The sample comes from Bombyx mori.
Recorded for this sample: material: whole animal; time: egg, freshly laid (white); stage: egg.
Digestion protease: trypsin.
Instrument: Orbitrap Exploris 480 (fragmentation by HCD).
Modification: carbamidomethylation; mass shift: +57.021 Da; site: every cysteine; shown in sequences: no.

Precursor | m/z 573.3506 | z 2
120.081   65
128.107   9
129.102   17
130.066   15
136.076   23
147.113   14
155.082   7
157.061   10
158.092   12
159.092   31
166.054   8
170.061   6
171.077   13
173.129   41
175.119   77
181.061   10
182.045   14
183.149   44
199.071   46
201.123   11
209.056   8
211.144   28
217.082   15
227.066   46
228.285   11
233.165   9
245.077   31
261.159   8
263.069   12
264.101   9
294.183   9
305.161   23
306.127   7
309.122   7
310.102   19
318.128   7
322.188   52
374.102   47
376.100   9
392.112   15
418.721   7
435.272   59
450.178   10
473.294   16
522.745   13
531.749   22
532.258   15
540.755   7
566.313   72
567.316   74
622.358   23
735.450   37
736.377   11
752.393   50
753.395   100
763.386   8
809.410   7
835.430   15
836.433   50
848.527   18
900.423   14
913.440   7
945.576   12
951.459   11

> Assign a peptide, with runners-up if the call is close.
- SLPLISIQFK, 0.99

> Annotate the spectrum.
m/z 120.08: F immonium
m/z 129.10: y1-H2O
m/z 147.11: y1
m/z 173.13: a2
m/z 201.12: b2
m/z 294.18: y2
m/z 473.29: y8 2+
m/z 622.36: y5
m/z 735.45: y6
m/z 848.53: y7
m/z 945.58: y8